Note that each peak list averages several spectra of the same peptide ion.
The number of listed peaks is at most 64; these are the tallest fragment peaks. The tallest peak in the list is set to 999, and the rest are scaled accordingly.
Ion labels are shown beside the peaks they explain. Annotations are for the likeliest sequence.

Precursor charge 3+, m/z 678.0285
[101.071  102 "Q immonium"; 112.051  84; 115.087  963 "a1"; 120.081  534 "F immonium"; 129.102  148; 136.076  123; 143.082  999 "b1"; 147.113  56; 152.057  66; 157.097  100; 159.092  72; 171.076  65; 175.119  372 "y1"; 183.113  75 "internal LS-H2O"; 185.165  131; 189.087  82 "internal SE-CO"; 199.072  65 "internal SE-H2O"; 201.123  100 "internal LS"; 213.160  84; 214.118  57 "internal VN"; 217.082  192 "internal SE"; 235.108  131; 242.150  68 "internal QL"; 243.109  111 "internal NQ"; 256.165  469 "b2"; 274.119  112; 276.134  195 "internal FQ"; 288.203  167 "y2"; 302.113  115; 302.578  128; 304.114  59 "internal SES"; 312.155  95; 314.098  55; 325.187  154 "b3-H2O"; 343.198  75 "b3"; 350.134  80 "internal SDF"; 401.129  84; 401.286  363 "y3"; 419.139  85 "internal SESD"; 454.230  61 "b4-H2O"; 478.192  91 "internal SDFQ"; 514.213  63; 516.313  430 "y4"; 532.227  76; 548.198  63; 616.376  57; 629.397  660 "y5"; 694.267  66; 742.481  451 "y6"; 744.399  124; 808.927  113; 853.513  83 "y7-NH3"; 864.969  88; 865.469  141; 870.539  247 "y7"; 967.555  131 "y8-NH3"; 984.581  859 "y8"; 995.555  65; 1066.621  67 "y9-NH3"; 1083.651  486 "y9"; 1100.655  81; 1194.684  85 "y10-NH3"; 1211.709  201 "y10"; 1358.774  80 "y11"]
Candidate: [+43.0058]-VLSESDFQVNQLLDILR, 0.99
Chemical formula: C89H146N24O30
Calculated mass: 2031.0637 Da
Organism: Escherichia coli
Residues whose order the peaks leave open: E4-D6

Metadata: Sample organism: Escherichia coli. The peptide ions were fragmented by HCD.